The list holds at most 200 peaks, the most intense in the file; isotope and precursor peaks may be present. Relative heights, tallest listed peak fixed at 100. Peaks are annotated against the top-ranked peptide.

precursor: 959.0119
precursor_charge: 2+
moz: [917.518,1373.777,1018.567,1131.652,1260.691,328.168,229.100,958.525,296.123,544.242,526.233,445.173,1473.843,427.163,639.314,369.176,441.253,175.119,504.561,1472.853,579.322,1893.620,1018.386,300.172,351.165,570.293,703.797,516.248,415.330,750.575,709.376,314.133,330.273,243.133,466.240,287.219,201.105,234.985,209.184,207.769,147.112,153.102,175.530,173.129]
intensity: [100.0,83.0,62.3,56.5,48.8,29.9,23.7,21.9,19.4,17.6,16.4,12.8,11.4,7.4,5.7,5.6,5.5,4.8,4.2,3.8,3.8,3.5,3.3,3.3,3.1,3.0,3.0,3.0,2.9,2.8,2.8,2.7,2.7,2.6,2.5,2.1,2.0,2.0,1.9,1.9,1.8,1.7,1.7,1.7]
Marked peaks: 175.12 (y1), 466.24 (y3), 579.32 (y4), 917.52 (y7), 1018.57 (y8), 1131.65 (y9), 1260.69 (y10), 1373.78 (y11), 1472.85 (y12), 314.13 (b3), 445.17 (b4), 544.24 (b5), 296.12 (b3-H2O), 427.16 (b4-H2O), 526.23 (b5-H2O), 639.31 (b6-H2O), 516.25 (a5), 201.11 (internal PM-CO), 229.10 (internal PM), 243.13 (internal LE), 328.17 (internal PMV), 441.25 (internal PMVL), 570.29 (internal PMVLE)
Best match: ESPMVLELTPQIIQYR
Confidence: firm
Calculated monoisotopic mass: 1916.0077 Da; Mass error: +0.8 ppm; Matched intensity: 86%; Cleavages seen: 10 of 15; Measured neutral mass: 1916.009 Da; Stretches of unproven order: E1-P3, P10-I12, Q14-Y15

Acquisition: The sample material stems from Mus musculus. Conditions of this sample: material: RNA pull-down eluate from differentiated neuronal cell lysate; extract: desthiobiotinylated RNA affinity purification. For digestion, trypsin was used. Tandem mass spectra were obtained on Q Exactive HF. Note that fragments of known charge are reported as if singly charged.